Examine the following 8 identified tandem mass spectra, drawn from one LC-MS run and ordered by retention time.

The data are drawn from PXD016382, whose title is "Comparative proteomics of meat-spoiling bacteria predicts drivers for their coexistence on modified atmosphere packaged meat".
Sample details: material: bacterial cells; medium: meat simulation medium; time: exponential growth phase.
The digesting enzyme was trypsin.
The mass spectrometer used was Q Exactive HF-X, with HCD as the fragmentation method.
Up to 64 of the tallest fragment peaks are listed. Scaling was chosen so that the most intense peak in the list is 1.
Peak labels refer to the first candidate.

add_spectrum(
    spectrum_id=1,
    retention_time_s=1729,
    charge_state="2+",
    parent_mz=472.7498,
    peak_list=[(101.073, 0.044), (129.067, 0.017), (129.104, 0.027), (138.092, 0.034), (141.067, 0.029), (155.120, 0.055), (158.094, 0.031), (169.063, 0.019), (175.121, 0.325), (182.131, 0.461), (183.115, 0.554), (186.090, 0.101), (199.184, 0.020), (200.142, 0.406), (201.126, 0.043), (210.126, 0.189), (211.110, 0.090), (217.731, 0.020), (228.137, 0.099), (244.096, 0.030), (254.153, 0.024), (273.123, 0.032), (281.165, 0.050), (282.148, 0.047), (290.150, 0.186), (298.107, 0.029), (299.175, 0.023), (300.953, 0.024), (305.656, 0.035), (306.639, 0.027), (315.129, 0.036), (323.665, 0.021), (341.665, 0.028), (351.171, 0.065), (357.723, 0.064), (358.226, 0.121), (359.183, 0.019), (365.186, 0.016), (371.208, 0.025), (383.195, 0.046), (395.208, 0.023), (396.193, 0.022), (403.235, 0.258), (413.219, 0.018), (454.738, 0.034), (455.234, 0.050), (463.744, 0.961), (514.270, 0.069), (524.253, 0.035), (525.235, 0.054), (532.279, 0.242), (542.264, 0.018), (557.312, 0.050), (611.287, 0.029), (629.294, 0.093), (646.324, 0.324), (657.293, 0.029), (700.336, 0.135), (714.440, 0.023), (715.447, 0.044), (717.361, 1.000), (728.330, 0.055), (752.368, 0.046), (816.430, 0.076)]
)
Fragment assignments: 175.121 (y1 +R); 290.150 (y2 +D); 403.235 (y3 +L); 532.279 (y4 +E); 646.324 (y5 +N); 323.665 (y5++); 717.361 (y6 +A); 359.183 (y6++); 816.430 (y7 +V); 228.137 (b2 +QV); 299.175 (b3 +A); 413.219 (b4 +N); 542.264 (b5 +E); 158.094 (y1-NH3); 273.123 (y2-NH3); 514.270 (y4-H2O); 629.294 (y5-NH3); 700.336 (y6-NH3); 210.126 (b2-H2O); 211.110 (b2-NH3); 281.165 (b3-H2O); 282.148 (b3-NH3); 395.208 (b4-H2O); 396.193 (b4-NH3); 524.253 (b5-H2O); 525.235 (b5-NH3); 752.368 (b7-H2O); 101.073 (a1); 200.142 (a2); 463.744 (p-H2O++); 186.090 (internal-AN); 244.096 (internal-NE)
Candidates, best first: {"QVANELDR": 0.99}

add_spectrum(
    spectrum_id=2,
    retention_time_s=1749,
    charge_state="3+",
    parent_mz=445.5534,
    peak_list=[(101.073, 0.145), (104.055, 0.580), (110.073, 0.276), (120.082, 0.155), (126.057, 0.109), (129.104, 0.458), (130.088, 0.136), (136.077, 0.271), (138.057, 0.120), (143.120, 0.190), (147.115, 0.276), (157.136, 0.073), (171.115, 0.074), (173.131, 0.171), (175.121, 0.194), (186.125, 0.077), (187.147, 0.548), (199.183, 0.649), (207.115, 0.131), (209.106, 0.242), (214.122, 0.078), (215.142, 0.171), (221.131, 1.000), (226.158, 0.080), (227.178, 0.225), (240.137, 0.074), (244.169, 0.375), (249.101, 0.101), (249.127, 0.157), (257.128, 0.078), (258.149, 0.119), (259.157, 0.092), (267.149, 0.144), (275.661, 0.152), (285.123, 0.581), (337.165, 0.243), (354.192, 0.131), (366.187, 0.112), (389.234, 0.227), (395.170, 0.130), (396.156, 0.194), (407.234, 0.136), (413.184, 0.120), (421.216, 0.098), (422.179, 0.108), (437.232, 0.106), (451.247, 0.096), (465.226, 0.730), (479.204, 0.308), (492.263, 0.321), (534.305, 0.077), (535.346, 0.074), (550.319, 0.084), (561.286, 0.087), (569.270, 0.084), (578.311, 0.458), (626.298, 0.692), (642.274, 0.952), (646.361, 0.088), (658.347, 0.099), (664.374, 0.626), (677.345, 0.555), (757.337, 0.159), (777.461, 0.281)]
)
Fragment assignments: 285.123 (y2 +HE); 413.184 (y3 +Q); 569.270 (y5 +GV); 626.298 (y6 +G); 757.337 (y7 +M); 209.106 (b2 +AH); 337.165 (b3 +Q); 465.226 (b4 +Q); 578.311 (b5 +L); 395.170 (y3-H2O); 396.156 (y3-NH3); 561.286 (b5-NH3); 437.232 (a4); 550.319 (a5); 214.122 (internal-GGV); 101.073 (imm. Q); 104.055 (imm. M); 110.073 (imm. H)
Candidates, best first: {"AHQQLMGGVQHE": 0.99}

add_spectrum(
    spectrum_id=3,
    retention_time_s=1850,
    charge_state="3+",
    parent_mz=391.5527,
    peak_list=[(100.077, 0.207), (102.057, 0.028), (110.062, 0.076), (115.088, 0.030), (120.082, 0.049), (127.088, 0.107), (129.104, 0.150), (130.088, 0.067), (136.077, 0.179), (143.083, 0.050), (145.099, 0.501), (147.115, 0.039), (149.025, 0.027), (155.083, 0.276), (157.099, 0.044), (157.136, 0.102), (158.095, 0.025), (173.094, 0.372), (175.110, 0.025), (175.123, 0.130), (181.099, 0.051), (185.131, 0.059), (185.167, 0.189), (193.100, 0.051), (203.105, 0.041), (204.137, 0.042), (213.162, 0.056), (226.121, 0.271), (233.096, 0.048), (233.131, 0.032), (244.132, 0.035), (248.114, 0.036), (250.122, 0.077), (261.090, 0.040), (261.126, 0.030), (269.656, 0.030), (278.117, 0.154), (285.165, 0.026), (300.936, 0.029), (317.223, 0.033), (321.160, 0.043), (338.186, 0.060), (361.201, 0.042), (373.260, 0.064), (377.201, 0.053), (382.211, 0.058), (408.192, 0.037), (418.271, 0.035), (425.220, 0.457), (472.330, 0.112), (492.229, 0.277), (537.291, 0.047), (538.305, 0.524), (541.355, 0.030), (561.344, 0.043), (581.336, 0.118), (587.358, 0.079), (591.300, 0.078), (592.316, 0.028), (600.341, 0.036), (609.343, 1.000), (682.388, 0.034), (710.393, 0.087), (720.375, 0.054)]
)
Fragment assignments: 373.260 (y3 +RVV); 472.330 (y4 +V); 587.358 (y5 +D); 537.291 (y9++)
Candidates, best first: {"VKNDEDVRVV": 0.90}

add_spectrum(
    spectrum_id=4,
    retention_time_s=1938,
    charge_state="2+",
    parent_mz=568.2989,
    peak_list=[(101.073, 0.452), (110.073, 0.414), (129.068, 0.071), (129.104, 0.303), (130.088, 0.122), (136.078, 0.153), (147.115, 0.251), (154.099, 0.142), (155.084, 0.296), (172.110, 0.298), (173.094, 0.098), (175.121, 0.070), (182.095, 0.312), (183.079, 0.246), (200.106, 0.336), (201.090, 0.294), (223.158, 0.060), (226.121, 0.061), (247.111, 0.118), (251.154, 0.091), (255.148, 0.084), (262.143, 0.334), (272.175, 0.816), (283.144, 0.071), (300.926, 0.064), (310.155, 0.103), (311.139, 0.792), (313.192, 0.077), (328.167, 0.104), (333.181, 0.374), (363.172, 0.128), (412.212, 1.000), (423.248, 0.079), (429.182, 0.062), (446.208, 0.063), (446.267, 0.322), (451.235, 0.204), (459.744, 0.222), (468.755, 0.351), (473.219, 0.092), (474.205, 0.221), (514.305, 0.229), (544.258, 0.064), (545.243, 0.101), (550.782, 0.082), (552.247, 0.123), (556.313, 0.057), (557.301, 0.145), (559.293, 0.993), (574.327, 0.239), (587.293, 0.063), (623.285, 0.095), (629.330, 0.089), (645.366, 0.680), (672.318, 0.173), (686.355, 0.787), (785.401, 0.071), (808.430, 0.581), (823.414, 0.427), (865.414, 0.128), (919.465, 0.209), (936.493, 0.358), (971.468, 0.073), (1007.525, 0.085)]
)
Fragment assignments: 147.115 (y1 +K); 262.143 (y2 +D); 333.181 (y3 +A); 446.267 (y4 +L); 574.327 (y5 +Q); 645.366 (y6 +A); 808.430 (y7 +Y); 936.493 (y8 +Q); 1007.525 (y9 +A); 200.106 (b2 +QA); 328.167 (b3 +Q); 129.104 (y1-H2O); 130.088 (y1-NH3); 556.313 (y5-H2O); 557.301 (y5-NH3); 919.465 (y8-NH3); 459.744 (y8-H2O++); 182.095 (b2-H2O); 183.079 (b2-NH3); 310.155 (b3-H2O); 311.139 (b3-NH3); 473.219 (b4-H2O); 474.205 (b4-NH3); 544.258 (b5-H2O); 545.243 (b5-NH3); 672.318 (b6-H2O); 785.401 (b7-H2O); 971.468 (b9-H2O); 101.073 (a1); 172.110 (a2); 559.293 (p-H2O++); 313.192 (internal-AQL); 363.172 (internal-AQY); 136.078 (imm. Y)
Candidates, best first: {"QAQYAQLADK": 0.99}

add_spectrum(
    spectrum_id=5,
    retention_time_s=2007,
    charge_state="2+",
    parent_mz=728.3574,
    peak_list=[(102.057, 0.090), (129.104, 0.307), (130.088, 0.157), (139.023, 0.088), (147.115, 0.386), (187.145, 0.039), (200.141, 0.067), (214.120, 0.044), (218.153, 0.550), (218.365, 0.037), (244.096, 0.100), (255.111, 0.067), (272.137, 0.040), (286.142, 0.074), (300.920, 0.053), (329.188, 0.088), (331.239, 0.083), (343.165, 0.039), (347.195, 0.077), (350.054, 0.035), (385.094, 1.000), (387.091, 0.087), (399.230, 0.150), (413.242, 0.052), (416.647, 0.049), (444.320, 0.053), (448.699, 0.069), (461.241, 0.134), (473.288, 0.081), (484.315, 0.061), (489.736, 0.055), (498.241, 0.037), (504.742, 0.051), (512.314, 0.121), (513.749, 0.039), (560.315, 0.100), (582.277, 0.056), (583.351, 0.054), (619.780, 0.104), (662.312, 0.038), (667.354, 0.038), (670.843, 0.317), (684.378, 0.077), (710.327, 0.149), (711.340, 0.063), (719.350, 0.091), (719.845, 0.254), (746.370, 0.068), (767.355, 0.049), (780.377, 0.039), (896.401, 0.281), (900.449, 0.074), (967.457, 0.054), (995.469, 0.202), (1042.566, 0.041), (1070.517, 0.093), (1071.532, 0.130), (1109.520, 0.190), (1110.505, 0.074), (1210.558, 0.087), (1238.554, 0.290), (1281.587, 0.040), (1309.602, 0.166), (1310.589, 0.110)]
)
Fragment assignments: 147.115 (y1 +K); 218.153 (y2 +A); 347.195 (y3 +E); 461.241 (y4 +N); 560.315 (y5 +V); 746.370 (y7 +GE); 670.843 (y11++); 272.137 (b2 +DR); 582.277 (b4 +YF); 710.327 (b5 +Q); 767.355 (b6 +G); 896.401 (b7 +E); 448.699 (b7++); 995.469 (b8 +V); 498.241 (b8++); 1109.520 (b9 +N); 1238.554 (b10 +E); 619.780 (b10++); 1309.602 (b11 +A); 129.104 (y1-H2O); 130.088 (y1-NH3); 200.141 (y2-H2O); 329.188 (y3-H2O); 662.312 (y11-NH3++); 255.111 (b2-NH3); 1210.558 (a10); 719.350 (p-H2O++); 719.845 (p-NH3++); 214.120 (internal-VN); 244.096 (internal-NE); 286.142 (internal-GEV); 343.165 (internal-EVN); 102.057 (imm. E)
Candidates, best first: {"DRYFQGEVNEAK": 0.99}

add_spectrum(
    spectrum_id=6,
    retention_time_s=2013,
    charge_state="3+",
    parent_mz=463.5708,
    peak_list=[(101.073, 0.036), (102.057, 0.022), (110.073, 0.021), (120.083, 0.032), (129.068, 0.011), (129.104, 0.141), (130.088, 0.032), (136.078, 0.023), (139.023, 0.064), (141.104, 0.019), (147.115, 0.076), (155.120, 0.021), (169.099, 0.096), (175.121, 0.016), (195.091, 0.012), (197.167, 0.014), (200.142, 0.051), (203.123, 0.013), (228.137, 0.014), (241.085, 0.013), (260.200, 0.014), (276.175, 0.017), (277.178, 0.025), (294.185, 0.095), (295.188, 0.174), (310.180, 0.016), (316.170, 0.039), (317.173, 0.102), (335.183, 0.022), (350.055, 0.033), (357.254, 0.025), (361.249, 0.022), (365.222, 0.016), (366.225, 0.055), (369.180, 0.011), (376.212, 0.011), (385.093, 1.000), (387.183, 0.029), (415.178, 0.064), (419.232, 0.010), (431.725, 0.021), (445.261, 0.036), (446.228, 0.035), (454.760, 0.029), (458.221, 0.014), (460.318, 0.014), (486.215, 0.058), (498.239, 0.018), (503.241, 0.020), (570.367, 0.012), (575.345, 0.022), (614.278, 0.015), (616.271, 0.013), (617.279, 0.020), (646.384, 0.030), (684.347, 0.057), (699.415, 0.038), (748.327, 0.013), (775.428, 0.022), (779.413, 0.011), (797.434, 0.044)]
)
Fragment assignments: 147.115 (y1 +K); 260.200 (y2 +I); 361.249 (y3 +T); 460.318 (y4 +V); 575.345 (y5 +D); 646.384 (y6 +A); 775.428 (y7 +E); 195.091 (b2 +HG); 415.178 (b4 +GY); 486.215 (b5 +A); 614.278 (b6 +Q); 129.104 (y1-H2O); 130.088 (y1-NH3); 387.183 (a4); 458.221 (a5); 101.073 (imm. Q); 102.057 (imm. E); 110.073 (imm. H); 136.078 (imm. Y)
Candidates, best first: {"HGGYAQEADVTIK": 0.90}

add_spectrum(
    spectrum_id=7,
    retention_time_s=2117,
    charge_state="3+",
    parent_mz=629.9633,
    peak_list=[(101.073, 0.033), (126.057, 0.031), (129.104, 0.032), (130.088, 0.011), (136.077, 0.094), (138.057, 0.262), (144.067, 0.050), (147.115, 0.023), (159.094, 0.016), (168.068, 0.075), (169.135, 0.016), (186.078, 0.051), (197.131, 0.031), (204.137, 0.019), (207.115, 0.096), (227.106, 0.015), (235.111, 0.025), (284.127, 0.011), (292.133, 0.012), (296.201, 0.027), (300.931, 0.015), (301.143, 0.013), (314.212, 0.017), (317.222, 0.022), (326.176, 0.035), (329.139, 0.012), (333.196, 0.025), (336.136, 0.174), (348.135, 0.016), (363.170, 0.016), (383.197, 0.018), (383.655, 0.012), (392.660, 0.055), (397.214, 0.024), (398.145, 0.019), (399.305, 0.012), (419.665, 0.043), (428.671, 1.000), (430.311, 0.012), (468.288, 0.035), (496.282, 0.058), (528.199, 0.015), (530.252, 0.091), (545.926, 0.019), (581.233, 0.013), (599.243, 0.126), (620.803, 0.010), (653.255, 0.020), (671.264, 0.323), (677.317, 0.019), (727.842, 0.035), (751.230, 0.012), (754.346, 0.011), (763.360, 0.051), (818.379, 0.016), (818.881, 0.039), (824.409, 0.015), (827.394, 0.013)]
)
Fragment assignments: 147.115 (y1 +K); 333.196 (y2 +W); 824.409 (y6); 677.317 (y11++); 727.842 (y12++ +T); 763.360 (y13++ +A); 827.394 (y14++ +Q); 235.111 (b2 +AY); 363.170 (b3 +Q); 129.104 (y1-H2O); 130.088 (y1-NH3); 818.379 (y14-H2O++); 818.881 (y14-NH3++); 207.115 (a2); 101.073 (imm. Q); 136.077 (imm. Y); 159.094 (imm. W)
Candidates, best first: {"AYQATGNDDKAQEYWK": 0.90}

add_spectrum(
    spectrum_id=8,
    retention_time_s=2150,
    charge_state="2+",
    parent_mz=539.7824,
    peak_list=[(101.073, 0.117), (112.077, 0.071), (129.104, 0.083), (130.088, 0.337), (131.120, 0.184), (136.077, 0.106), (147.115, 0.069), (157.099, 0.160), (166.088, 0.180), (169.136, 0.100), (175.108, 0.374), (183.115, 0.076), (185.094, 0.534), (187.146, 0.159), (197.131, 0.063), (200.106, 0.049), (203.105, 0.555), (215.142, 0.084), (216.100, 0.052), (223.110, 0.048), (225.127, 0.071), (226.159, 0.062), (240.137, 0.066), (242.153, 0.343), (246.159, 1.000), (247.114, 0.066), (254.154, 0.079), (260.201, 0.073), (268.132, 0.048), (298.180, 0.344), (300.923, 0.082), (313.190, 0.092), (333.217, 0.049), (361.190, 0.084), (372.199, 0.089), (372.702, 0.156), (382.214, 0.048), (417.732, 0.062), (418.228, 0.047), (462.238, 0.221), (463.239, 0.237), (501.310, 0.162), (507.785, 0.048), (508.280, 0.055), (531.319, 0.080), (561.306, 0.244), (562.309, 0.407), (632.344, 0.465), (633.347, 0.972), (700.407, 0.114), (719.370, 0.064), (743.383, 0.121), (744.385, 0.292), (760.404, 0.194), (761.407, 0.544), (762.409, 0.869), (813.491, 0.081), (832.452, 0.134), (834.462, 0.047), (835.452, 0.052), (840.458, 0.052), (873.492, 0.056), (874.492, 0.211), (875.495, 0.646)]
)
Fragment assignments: 147.115 (y1 +K); 260.201 (y2 +L); 719.370 (y6); 832.452 (y7 +I); 247.114 (b2 +VM(ox)); 129.104 (y1-H2O); 130.088 (y1-NH3); 183.115 (b2-CH4SO); 507.785 (p-CH4SO++)
Candidates, best first: {"VM(ox)IENTDLK": 0.90}
Probable co-eluting peptide: TTLQAVTDAR, charge 2, m/z 538.30; its peaks: 203.105 (b2); 246.159 (y2); 361.190 (y3); 462.238 (y4); 561.306 (y5); 632.344 (y6); 760.404 (y7); 873.492 (y8)